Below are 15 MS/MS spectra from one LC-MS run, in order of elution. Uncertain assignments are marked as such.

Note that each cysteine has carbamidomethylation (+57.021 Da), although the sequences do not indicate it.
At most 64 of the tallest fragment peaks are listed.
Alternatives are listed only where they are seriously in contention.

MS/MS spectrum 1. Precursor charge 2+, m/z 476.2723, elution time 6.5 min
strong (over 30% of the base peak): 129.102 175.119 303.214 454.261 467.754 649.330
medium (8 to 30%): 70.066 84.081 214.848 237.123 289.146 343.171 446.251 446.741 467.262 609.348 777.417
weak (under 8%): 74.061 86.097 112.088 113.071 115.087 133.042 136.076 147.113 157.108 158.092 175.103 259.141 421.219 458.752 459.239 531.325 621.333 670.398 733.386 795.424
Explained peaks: -
Best candidate: not identified
Precursor neutral mass: 950.530 Da

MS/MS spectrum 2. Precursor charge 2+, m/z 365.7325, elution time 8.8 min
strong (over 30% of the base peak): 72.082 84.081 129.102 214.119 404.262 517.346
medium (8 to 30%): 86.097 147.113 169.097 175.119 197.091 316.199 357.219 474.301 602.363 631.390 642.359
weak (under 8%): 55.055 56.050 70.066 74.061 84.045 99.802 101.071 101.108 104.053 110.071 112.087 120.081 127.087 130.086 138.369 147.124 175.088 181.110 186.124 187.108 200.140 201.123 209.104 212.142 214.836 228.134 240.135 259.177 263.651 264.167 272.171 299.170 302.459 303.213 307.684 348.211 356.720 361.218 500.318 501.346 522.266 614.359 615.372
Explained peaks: 72.082 immonium V; 84.081 immonium K-NH3; 86.097 immonium L/I; 101.108 a1; 112.087 immonium R-NH3; 175.119 y1; 200.140 b2; 240.135 b3-NH3; 356.720 prec-H2O++; 357.219 prec-NH3++; 474.301 y4; 602.363 y6
Best candidate: KAGSVLR (40%)
Precursor neutral mass: 729.450 Da

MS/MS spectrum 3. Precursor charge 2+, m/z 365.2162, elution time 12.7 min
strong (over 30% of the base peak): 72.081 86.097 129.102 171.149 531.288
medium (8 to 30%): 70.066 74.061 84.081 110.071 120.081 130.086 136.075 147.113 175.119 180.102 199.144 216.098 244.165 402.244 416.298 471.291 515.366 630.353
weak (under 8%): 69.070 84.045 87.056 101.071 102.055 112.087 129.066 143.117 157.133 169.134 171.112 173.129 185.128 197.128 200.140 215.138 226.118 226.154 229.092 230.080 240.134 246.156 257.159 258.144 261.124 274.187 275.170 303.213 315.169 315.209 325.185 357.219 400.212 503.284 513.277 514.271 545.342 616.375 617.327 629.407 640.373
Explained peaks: -
Best candidate: none found
Precursor neutral mass: 728.418 Da

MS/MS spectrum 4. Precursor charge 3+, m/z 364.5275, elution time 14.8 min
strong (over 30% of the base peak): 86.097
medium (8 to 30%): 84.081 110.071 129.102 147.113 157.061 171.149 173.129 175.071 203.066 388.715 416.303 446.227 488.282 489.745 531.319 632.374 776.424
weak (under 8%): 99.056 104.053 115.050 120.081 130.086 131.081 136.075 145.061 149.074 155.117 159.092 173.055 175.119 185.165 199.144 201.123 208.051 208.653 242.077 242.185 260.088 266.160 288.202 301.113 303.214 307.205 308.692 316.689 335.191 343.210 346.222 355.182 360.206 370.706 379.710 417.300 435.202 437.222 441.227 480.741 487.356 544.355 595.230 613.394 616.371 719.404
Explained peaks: -
Best candidate: unassigned
Precursor neutral mass: 1090.561 Da

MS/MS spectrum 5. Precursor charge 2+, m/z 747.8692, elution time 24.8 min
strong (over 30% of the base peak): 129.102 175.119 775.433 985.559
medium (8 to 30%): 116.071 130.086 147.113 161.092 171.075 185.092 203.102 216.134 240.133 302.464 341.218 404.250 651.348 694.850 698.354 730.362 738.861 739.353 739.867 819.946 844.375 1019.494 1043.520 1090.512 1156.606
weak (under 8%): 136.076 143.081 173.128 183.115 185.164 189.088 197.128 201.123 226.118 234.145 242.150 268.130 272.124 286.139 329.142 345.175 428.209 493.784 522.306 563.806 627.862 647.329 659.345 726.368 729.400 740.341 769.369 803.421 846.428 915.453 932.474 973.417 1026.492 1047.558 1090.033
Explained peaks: -
Best candidate: not identified
Precursor neutral mass: 1493.724 Da

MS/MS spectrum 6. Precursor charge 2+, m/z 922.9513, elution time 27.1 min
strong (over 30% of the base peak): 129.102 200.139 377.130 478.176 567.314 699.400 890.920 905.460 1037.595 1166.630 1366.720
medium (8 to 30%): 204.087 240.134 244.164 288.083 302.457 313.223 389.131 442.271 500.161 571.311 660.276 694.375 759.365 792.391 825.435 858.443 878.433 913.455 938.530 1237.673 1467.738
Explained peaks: 1166.630 y10; 1237.673 y11; 1366.720 y12; 1467.738 y13
Best candidate: FTETEAFKQSELSATR (65%)
Precursor neutral mass: 1843.888 Da
Looks chimeric with: AKIEEKPAAVEAETNGDA (2+), giving 200.139 b2; 313.223 b3; 571.311 b5; 699.400 b6; 938.530 b9; 1037.595 b10

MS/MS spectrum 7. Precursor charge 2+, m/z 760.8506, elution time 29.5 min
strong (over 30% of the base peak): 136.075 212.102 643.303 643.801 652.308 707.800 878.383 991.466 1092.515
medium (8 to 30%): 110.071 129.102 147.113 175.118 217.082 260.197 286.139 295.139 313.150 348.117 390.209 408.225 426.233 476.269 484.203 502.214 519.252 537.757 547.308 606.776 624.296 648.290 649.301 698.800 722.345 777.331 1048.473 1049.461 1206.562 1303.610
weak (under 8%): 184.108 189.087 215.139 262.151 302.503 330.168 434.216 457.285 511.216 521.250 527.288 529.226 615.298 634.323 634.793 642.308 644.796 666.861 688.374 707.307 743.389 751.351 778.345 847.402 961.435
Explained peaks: 175.118 y1; 184.108 internal-PN-CO; 189.087 a2; 212.102 internal-PN; 215.139 internal-TL; 217.082 b2; 262.151 y2; 286.139 a3; 295.139 internal-PNT-H2O; 313.150 internal-PNT; 390.209 y3; 426.233 internal-PNTL; 511.216 b5-H2O; 519.252 y4; 529.226 b5; 537.757 y9-H2O++; 624.296 b6-H2O; 642.308 b6; 643.303 y11-H2O++; 643.801 y11-NH3++; 648.290 y5; 652.308 y11++; 777.331 y6; 878.383 y7; 991.466 y8; 1092.515 y9; 1206.562 y10; 1303.610 y11
Best candidate: TDPNTLTEEEQSR isolated at M+1 (90%)
Calculated monoisotopic mass: 1518.6798 Da
Bond coverage: 11 of 12
Precursor neutral mass: 1519.687 Da (M+1 peak)

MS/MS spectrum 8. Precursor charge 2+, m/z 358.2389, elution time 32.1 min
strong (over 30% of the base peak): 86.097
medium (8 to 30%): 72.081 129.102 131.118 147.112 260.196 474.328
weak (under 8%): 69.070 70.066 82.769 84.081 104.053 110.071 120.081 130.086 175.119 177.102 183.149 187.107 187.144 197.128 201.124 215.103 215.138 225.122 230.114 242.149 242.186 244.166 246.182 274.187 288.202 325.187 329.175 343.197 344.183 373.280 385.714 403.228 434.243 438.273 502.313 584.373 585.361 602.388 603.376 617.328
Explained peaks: 84.081 immonium K-NH3; 86.097 immonium L/I; 129.102 y1-H2O; 130.086 y1-NH3; 147.112 y1; 187.144 a2; 197.128 b2-H2O; 215.138 b2; 242.149 internal-LAG; 242.186 y2-H2O; 260.196 y2; 325.187 b4-H2O; 343.197 b4; 373.280 y3; 438.273 b5-H2O
Best candidate: TLAGILK (50%)
Precursor neutral mass: 714.463 Da

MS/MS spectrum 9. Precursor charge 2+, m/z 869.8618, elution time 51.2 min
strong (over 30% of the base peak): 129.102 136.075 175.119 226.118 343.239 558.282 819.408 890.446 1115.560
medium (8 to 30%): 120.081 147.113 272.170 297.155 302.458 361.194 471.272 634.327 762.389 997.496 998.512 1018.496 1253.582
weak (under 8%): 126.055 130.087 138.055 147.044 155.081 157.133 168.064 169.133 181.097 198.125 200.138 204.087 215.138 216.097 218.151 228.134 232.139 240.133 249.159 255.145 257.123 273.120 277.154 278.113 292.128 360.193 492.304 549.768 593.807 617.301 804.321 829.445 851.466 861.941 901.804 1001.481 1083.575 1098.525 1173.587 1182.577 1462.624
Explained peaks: -
Best candidate: unidentified
Precursor neutral mass: 1737.709 Da

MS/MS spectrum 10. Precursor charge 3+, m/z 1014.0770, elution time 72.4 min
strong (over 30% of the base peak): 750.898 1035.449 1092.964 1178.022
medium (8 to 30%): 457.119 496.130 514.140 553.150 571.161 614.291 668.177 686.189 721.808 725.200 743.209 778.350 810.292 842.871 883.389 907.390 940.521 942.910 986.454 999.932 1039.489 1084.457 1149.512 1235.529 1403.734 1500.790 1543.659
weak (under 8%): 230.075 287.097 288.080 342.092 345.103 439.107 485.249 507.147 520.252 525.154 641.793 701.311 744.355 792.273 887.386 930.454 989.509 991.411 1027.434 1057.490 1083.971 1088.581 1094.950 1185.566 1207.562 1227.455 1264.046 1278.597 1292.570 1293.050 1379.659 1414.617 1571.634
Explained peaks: -
Best candidate: no confident match
Precursor neutral mass: 3039.209 Da

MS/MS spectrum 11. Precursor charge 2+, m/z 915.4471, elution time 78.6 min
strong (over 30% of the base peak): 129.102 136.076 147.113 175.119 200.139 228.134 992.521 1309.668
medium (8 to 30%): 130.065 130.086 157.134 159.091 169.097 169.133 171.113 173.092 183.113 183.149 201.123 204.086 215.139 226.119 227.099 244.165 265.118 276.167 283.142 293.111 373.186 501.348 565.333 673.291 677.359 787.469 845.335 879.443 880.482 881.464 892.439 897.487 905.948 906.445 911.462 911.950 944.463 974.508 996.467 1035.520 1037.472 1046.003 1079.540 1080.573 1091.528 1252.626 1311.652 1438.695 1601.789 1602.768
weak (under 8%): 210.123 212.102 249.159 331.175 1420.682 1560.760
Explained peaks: -
Best candidate: unassigned
Precursor neutral mass: 1828.880 Da

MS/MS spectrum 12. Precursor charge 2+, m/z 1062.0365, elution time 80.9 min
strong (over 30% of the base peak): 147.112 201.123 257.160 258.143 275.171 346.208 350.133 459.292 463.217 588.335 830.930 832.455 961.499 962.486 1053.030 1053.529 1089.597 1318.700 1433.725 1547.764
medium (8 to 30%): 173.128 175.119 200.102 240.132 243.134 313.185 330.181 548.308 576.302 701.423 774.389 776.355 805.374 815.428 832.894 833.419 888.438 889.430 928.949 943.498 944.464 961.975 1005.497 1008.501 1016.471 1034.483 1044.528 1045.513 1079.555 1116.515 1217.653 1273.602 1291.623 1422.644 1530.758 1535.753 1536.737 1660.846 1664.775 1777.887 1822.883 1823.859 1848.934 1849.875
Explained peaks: -
Best candidate: no confident match
Precursor neutral mass: 2122.058 Da

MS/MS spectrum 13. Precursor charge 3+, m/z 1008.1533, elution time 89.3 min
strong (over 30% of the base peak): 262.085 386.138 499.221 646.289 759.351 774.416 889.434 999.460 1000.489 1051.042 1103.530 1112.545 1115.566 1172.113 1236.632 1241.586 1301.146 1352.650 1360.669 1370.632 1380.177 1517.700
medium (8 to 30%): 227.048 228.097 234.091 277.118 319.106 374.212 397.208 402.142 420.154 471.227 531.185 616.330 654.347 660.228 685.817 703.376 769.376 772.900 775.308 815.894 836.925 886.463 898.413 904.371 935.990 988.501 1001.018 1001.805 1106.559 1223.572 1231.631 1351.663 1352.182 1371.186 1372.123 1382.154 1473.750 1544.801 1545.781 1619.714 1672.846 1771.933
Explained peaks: -
Best candidate: unidentified
Precursor neutral mass: 3021.438 Da

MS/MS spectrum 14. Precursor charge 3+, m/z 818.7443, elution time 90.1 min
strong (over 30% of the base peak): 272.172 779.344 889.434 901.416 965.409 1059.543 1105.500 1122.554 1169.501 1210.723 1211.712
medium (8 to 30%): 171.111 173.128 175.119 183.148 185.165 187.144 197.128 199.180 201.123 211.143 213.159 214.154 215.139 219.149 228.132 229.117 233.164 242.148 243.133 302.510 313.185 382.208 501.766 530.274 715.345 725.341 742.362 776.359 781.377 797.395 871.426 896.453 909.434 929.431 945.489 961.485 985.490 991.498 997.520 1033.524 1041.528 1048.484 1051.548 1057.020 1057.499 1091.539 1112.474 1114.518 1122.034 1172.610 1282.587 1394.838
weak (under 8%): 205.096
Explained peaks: -
Best candidate: no reliable match
Precursor neutral mass: 2453.211 Da

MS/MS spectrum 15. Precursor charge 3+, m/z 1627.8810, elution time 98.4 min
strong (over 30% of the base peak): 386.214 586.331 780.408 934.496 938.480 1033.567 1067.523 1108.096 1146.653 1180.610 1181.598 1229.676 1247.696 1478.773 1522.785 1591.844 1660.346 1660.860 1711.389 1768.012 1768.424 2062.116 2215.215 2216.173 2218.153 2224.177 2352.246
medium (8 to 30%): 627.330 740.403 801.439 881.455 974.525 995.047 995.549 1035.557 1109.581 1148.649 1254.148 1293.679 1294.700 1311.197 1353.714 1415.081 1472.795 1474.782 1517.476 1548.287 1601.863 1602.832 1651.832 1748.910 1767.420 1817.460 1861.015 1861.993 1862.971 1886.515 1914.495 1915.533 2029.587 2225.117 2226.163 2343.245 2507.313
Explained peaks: -
Best candidate: unassigned
Precursor neutral mass: 4880.621 Da

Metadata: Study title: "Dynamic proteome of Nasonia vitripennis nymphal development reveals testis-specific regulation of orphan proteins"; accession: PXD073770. organism=Nasonia vitripennis. The proteins underwent trypsin digestion. Spectra were acquired on Q Exactive HF.